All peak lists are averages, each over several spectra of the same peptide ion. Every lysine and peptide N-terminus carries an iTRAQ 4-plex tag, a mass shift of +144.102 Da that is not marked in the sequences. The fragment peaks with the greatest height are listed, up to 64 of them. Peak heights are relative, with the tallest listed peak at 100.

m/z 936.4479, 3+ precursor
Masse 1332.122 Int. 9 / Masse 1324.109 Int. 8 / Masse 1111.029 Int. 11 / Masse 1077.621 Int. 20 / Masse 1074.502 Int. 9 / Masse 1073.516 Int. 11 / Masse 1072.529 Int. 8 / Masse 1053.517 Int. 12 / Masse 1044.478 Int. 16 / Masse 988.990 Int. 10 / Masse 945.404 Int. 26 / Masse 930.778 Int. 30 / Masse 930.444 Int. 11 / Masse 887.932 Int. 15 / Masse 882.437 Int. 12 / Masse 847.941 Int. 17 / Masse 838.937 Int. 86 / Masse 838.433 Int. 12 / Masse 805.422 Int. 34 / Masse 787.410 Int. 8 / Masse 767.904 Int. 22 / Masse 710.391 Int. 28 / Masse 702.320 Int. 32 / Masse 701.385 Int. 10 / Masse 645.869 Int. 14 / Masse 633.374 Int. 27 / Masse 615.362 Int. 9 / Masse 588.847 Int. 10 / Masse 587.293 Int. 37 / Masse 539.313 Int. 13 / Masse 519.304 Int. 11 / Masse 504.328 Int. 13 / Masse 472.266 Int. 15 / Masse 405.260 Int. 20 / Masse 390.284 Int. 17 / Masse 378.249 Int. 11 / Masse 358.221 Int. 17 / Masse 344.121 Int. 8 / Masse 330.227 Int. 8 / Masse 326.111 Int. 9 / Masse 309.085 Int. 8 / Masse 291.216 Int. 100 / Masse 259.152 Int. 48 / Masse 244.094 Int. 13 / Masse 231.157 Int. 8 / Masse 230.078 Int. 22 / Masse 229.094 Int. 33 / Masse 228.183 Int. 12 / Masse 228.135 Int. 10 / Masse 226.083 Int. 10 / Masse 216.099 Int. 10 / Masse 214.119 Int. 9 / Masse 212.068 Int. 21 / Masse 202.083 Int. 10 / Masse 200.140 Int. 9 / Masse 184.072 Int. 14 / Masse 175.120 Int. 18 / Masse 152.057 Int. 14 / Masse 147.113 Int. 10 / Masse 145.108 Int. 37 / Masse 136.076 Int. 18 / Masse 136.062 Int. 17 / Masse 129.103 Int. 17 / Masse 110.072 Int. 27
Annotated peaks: 291.216: y1 | 259.152: b1 | 145.108: intact tag | 587.293: b4 | 805.422: y6 | 702.320: b5 | 930.778: p-NH3^3 | 710.391: y10^2 | 633.374: y4 | 945.404: b7 | 767.904: y11^2 | 230.078: ND internal | 1077.621: y7 | 390.284: y2 | 358.221: b2 | 1044.478: b8 | 472.266: b3 | 645.869: y9^2 | 504.328: y3 | 244.094: EN internal | 539.313: y7^2 | 882.437: y13^2 | 1053.517: y16^2 | 930.444: p-H2O^3 | 1111.029: y17^2 | 216.099: EN-CO internal | 202.083: ND-CO internal | 988.990: y15^2 | 588.847: y8^2 | 701.385: y10-H2O^2 | 226.083: EN-H2O internal | 615.362: y4-H2O | 214.119: VN internal | 330.227: a2 | 231.157: a1 | 787.410: y6-H2O
Assignment: NVNDDENVNDDENVKGDENVK
Est. probability: 99%
Modified residues: only the fixed ones; Explained intensity: 61%; Backbone bonds with an ion: 18 of 20; Residues the ladder does not order: N9-D10, G16-D17

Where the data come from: Sample: Plasmodium falciparum. How were the ions fragmented? By HCD.